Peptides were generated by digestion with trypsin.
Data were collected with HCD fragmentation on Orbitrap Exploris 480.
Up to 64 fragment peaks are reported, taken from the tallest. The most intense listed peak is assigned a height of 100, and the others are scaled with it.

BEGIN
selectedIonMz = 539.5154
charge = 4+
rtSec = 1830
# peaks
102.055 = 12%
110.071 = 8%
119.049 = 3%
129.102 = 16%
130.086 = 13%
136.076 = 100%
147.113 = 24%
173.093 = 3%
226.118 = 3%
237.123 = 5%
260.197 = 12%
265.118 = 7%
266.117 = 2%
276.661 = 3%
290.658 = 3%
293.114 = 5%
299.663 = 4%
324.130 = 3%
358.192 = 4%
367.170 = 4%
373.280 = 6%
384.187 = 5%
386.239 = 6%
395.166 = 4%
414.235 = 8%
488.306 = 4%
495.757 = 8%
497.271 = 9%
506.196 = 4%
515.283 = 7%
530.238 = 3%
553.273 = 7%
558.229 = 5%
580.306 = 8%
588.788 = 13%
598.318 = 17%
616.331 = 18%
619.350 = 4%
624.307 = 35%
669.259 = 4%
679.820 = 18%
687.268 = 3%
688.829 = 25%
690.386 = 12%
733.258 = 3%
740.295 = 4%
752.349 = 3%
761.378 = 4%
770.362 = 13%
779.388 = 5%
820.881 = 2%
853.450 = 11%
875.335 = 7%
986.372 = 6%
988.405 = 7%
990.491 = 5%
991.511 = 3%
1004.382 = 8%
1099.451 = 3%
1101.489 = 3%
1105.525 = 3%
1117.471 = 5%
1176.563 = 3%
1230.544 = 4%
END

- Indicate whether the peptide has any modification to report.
  The answer is no.

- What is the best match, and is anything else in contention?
  DKGITTYEAADHYAMDIIK (very strong)

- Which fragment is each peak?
  147.113 -> y1; 260.197 -> y2; 373.280 -> y3; 488.306 -> y4; 619.350 -> y5; 690.386 -> y6; 853.450 -> y7; 495.757 -> y8^2; 1105.525 -> y9; 553.273 -> y9^2; 1176.563 -> y10; 588.788 -> y10^2; 624.307 -> y11^2; 688.829 -> y12^2; 770.362 -> y13^2; 820.881 -> y14^2; 414.235 -> b4; 515.283 -> b5; 616.331 -> b6; 779.388 -> b7; 129.102 -> y1-H2O; 130.086 -> y1-NH3; 679.820 -> y12-H2O^2; 226.118 -> b2-H2O; 497.271 -> b5-H2O; 598.318 -> b6-H2O; 299.663 -> b6-H2O^2; 761.378 -> b7-H2O; 386.239 -> a4; 237.123 -> int TY-CO; 265.118 -> int TY; 293.114 -> int YE; 324.130 -> int ADH; 395.166 -> int AADH; 102.055 -> imm(E); 110.071 -> imm(H); 136.076 -> imm(Y)